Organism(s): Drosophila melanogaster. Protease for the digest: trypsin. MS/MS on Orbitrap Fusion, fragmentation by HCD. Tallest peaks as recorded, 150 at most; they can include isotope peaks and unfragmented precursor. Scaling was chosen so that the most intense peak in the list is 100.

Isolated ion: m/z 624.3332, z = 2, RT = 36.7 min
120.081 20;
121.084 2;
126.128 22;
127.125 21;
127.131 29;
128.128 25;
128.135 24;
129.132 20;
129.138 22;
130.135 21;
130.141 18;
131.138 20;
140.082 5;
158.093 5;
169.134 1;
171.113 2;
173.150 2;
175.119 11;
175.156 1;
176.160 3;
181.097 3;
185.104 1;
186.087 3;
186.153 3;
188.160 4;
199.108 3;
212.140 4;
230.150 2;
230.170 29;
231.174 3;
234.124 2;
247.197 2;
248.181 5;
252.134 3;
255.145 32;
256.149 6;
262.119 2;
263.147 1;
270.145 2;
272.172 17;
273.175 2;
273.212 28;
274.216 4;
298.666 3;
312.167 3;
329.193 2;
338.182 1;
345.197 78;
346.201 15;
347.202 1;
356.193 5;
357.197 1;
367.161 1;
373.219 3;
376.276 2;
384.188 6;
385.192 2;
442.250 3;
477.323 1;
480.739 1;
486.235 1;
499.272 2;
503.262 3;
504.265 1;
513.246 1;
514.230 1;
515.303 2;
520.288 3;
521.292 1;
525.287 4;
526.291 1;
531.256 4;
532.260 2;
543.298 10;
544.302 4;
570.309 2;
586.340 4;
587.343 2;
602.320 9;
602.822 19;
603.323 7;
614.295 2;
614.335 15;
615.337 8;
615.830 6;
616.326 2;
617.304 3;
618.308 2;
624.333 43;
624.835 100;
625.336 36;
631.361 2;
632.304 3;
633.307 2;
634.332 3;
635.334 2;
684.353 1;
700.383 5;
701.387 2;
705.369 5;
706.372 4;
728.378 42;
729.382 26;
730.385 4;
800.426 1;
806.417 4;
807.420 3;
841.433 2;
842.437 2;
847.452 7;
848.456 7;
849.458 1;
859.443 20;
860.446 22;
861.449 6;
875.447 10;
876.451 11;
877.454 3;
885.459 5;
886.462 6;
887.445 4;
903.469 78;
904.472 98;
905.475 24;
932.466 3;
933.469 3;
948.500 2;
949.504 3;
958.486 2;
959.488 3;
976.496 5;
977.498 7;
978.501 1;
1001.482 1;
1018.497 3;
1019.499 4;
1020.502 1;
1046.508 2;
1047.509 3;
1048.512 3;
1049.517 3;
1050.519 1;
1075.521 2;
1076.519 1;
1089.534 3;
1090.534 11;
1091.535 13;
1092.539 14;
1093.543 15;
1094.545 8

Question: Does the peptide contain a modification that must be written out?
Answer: Yes. Reportable: a TMT 6/10/11-plex tag on the N-terminus.

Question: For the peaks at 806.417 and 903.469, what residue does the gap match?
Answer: The separation is 97.052, consistent with proline (P) at residue mass 97.053.

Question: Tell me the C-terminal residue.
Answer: R, arginine.

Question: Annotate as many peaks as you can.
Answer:
  175.12 y1
  272.17 y2
  373.22 y3
  520.29 y4
  634.33 y5
  705.37 y6
  806.42 y7
  903.47 y8
  345.20 b1
  442.25 b2
  543.30 b3
  614.34 b4
  728.38 b5
  875.45 b6
  976.50 b7
  158.09 y1-17
  255.15 y2-17
  356.19 y3-17
  503.26 y4-17
  252.13 y4-17^2
  617.30 y5-17
  885.46 y8-18
  525.29 b3-18
  958.49 b7-18
  515.30 a3
  586.34 a4
  700.38 a5
  847.45 a6
  948.50 a7
  624.33 p^2
  171.11 internal-PT-28
  181.10 internal-PT-18
  186.09 internal-AN
  199.11 internal-PT
  234.12 internal-NF-28
  262.12 internal-NF
  270.15 internal-PTA
  384.19 internal-PTAN
  531.26 internal-PTANF
  632.30 internal-PTANFT
  120.08 immonium F
  230.17 cleaved tag
  126.13 reporter
  127.13 reporter
  127.13 reporter
  128.13 reporter
  128.14 reporter
  129.13 reporter
  129.14 reporter
  130.14 reporter
  130.14 reporter
  131.14 reporter
  121.08 immonium F M+1
  231.17 cleaved tag M+1
  256.15 y2-17 M+1
  273.18 y2 M+1
  346.20 b1 M+1
  347.20 b1 M+2
  357.20 y3-17 M+1
  385.19 internal-PTAN M+1
  504.27 y4-17 M+1
  521.29 y4 M+1
  526.29 b3-18 M+1
  532.26 internal-PTANF M+1
  544.30 b3 M+1
  587.34 a4 M+1
  615.34 b4 M+1
  618.31 y5-17 M+1
  633.31 internal-PTANFT M+1
  635.33 y5 M+1
  701.39 a5 M+1
  706.37 y6 M+1
  729.38 b5 M+1
  730.39 b5 M+2
  807.42 y7 M+1
  848.46 a6 M+1
  849.46 a6 M+2
  876.45 b6 M+1
  877.45 b6 M+2
  959.49 b7-18 M+1

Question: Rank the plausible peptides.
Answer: (+229.16)-DPTANFTPR
P(correct): 0.99

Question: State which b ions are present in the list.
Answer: b1, b2, b3, b4, b5, b6 and b7.

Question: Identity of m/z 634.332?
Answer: The peak at m/z 634.332 comes from y5, that is, the last 5 residues (NFTPR), charge 1+.

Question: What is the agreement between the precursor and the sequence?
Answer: That is an error of +0.8 ppm, since the calculated m/z is 624.3327.